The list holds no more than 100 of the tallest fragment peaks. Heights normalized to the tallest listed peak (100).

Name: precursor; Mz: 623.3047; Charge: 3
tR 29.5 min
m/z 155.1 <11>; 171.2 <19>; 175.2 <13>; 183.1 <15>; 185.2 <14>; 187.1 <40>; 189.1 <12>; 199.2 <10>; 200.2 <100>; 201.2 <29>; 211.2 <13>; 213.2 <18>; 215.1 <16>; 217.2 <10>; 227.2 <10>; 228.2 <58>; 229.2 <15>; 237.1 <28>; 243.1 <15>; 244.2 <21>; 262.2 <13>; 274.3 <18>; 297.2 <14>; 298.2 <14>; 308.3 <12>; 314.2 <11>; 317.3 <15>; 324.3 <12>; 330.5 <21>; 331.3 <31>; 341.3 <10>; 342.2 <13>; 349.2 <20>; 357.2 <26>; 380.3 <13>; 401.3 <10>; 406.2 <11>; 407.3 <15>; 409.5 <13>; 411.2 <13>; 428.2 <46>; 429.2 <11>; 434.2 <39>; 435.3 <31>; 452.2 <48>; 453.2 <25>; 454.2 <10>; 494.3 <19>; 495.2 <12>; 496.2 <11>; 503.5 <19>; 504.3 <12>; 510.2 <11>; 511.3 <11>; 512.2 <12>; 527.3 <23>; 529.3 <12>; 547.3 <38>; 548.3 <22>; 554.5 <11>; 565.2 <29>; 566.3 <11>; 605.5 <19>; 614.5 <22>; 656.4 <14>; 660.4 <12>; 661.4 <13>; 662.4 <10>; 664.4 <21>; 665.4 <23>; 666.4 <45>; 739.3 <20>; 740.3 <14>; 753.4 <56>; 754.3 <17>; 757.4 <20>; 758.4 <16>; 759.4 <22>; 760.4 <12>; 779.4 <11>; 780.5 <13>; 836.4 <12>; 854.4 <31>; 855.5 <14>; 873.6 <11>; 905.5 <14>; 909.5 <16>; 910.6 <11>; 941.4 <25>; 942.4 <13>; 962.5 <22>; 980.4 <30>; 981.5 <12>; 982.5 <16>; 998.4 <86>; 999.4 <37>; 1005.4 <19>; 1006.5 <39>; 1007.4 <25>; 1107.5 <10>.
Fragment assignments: 262.2 = y2 +DK, 349.2 = y3 +S, 452.2 = y4 +C, 565.2 = y5 +I, 666.4 = y6 +T, 753.4 = y7 +S, 854.4 = y8 +T, 941.4 = y9 +S, 998.4 = y10 +G, 228.2 = b2 +NL, 357.2 = b3 +E, 428.2 = b4 +A, 527.3 = b5 +V, 656.4 = b6 +E, 757.4 = b7 +T, 434.2 = y4-H2O, 836.4 = y8-H2O, 411.2 = b4-NH3, 510.2 = b5-NH3, 200.2 = a2, 547.3 = y5-H2O or y11-H2O++, 429.2 = b4 13C, 566.3 = y5 13C, 754.3 = y7 13C, 855.5 = y8 13C, 942.4 = y9 13C, 999.4 = y10 13C
Best match: NLEAVETLGSTSTICSDK
How sure: near certain, 99%
Alternatives: none close
PTMs: none | Chemical formula: C76H130N20O32S | Theoretical neutral mass: 1866.8881 Da | Bonds covered: 15 of 17 | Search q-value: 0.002 | Neutral mass: 1866.892 Da

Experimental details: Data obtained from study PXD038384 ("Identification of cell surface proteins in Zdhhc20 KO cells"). The material is from Mus musculus. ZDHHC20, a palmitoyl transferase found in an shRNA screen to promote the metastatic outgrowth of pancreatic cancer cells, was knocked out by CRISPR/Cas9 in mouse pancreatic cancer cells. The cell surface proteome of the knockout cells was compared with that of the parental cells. Sample conditions: material: pancreatic cancer cells; genotype: wild type (parental); extract: cell surface biotinylation enrichment. For digestion, trypsin was used. For these measurements the instrument was Orbitrap Fusion Lumos and fragmentation was done by HCD. Fragment masses are of low resolution, good to about 0.5 m/z.